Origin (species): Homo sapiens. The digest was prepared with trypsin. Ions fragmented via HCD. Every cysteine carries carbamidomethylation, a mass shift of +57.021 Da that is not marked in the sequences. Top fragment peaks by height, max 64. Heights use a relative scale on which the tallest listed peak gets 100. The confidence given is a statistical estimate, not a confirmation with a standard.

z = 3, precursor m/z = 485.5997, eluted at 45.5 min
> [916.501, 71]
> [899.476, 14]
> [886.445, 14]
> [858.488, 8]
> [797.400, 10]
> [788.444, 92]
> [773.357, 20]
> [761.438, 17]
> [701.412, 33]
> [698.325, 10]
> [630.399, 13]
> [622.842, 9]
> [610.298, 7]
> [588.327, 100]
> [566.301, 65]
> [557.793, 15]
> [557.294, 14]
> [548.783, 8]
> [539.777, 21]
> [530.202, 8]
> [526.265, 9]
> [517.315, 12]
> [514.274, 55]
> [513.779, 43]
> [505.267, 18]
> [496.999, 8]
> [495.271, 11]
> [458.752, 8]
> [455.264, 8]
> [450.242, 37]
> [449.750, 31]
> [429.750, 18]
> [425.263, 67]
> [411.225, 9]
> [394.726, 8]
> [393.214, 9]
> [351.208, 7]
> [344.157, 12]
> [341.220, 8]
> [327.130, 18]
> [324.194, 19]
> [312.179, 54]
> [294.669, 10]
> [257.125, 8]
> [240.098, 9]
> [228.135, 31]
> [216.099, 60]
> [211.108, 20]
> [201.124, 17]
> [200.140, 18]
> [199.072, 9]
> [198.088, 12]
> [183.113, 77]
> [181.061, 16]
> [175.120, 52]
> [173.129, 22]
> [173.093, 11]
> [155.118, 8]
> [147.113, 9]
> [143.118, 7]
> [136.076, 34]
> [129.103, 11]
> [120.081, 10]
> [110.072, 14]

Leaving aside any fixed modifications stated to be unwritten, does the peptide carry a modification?
Yes. Modification list: cyclisation to pyroglutamate on the N-terminus.

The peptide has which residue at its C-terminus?
Arginine, written R.

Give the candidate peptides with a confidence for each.
[Gln->pyro-Glu]-QVLSQQSLYLHR
Conf.: almost certain

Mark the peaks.
175.120 → y_1 +R
312.179 → y_2 +H
425.263 → y_3 +L
588.327 → y_4 +Y
294.669 → y_4++
701.412 → y_5 +L
351.208 → y_5++
788.444 → y_6 +S
394.726 → y_6++
916.501 → y_7 +Q
458.752 → y_7++
566.301 → y_9++ +SQ
622.842 → y_10++ +L
211.108 → b_2 +[Gln->pyro-Glu]-QV
324.194 → b_3 +L
411.225 → b_4 +S
899.476 → y_7-NH3
449.750 → y_7-H2O++
450.242 → y_7-NH3++
513.779 → y_8-H2O++
514.274 → y_8-NH3++
557.294 → y_9-H2O++
557.793 → y_9-NH3++
393.214 → b_4-H2O
183.113 → a_2
173.129 → internal LS-CO
198.088 → internal SQ-H2O
201.124 → internal LS
216.099 → internal SQ
257.125 → internal QQ
344.157 → internal SQQ
110.072 → imm. H
136.076 → imm. Y